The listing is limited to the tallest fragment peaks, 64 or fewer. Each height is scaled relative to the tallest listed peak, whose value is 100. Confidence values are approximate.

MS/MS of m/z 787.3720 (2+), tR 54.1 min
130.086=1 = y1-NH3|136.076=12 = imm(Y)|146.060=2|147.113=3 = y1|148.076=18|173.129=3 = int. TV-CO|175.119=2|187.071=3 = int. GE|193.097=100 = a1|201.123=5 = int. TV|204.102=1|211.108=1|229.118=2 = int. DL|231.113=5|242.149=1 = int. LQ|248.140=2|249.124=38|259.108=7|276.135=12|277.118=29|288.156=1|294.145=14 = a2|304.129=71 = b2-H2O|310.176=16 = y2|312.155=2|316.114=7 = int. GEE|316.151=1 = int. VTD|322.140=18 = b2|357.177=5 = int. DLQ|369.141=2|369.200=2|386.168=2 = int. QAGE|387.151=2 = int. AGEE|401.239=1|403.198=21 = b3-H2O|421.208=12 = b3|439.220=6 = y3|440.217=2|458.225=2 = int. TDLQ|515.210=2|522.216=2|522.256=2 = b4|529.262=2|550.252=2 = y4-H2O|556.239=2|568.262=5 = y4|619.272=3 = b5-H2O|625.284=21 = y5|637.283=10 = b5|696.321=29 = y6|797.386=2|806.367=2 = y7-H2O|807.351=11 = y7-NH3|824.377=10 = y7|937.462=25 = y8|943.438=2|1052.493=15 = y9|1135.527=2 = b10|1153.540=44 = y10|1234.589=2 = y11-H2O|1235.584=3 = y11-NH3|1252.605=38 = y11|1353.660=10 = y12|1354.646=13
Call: (+57.02)-YTVTDLQAGEEYK
Reliability: moderate, 80%
Observed mass: 1572.729 Da

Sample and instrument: Species of origin: Mus musculus. Conditions of this sample: material: soleus muscle fiber sarcoplasm, laser-microdissected; extract: tryptic digest. The protease used was trypsin. MS/MS acquired on Q Exactive.